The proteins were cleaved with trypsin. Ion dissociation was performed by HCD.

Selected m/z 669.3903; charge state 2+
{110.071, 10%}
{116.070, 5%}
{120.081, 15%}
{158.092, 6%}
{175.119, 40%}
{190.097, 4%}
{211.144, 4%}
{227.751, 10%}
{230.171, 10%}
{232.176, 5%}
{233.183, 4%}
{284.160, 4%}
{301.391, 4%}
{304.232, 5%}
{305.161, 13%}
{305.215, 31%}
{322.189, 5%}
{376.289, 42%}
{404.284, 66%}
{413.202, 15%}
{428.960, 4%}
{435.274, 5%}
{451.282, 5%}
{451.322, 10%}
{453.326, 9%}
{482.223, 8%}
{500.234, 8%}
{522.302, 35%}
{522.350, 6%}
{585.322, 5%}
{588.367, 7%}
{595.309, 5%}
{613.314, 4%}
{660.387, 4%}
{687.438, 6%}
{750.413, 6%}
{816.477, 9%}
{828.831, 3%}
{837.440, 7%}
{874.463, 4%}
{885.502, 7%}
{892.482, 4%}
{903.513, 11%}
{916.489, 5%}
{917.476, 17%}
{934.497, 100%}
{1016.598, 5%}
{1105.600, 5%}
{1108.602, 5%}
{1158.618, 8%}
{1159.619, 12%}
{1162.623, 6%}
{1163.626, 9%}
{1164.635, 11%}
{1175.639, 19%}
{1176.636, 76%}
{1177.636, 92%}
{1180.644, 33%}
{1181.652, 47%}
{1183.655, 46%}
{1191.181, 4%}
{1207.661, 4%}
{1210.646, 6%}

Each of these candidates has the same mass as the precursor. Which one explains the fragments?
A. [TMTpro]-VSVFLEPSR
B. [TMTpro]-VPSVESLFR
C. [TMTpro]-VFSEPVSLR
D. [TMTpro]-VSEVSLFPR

Answer: B, [TMTpro]-VPSVESLFR. The b and y ions that match come to 3 for A, 13 for B, 3 for C and 3 for D.

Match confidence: near certain, 99%
Identified fragments: imm(F) at 120.081, y(1)-NH3 at 158.092, y(1) at 175.119, int PSV at 284.160, y(2)-NH3 at 305.161, intact tag at 305.215, y(2) at 322.189, a(1) at 376.289, b(1) at 404.284, int PSVE at 413.202, y(3) at 435.274, int PSVES at 500.234, y(4) at 522.302, b(3) at 588.367, p-H2O 2+ at 660.387, b(4) at 687.438, y(6) at 750.413, b(5) at 816.477, y(7) at 837.440, b(6)-H2O at 885.502, b(6) at 903.513, y(8)-H2O at 916.489, y(8)-NH3 at 917.476, y(8) at 934.497, b(7) at 1016.598